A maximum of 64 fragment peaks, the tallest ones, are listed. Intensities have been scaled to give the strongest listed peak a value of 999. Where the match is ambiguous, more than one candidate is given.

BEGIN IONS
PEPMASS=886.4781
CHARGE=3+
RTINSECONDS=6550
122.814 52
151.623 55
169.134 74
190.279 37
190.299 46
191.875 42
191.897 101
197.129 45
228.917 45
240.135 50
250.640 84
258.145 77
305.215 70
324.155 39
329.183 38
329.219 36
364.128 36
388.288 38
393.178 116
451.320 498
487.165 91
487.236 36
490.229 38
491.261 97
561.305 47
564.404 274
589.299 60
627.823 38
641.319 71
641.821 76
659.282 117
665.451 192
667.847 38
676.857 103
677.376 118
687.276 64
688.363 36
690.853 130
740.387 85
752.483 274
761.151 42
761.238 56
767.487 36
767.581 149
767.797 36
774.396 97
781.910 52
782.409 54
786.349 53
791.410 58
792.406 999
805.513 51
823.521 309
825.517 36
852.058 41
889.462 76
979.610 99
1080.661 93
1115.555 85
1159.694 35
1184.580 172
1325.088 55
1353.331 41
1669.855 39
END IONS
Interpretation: (+42.01)-SDK(+304.21)DPPES(+79.97)PVVTGVASTLK(+304.21) (very likely)
Mods: acetylation on the N-terminus, a TMTpro tag on K3, phosphorylation on S8 and a TMTpro tag on K19; Chemical formula: C101[13C]14H192N23[15N]4O41P; Mass error: +10.0 ppm; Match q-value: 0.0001; Taxon: Mus musculus; Precursor neutral mass: 2656.412 Da; Stretches of unproven order: S1-K3, P6-E7, S8-V11, G13-V14
Interpreted peaks: 169.134 internal PV-28; 197.129 internal PV; 240.135 internal VTG-18; 258.145 internal VTG; 305.215 cleaved tag; 324.155 internal PPE; 329.183 internal TGVA; 364.128 internal S(+79.97)PV; 451.320 y1; 564.404 y2; 641.319 b9-98^2; 641.821 b9-98^2 M+1; 665.451 y3; 677.376 b3; 687.276 internal PPES(+79.97)PV; 690.853 b10-98^2; 740.387 b11-98^2; 752.483 y4; 774.396 b4-18; 792.406 b4; 805.513 y5-18; 823.521 y5; 889.462 b5; 979.610 y7; 1080.661 y8; 1115.555 b7; 1184.580 b8-98

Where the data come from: The sample originates from Mus musculus. Sample conditions: material: whole brain; time: postnatal day 21; extract: phosphopeptide immunoaffinity enrichment. Digest: trypsin. The spectra come from Orbitrap Fusion, and fragmentation was by HCD.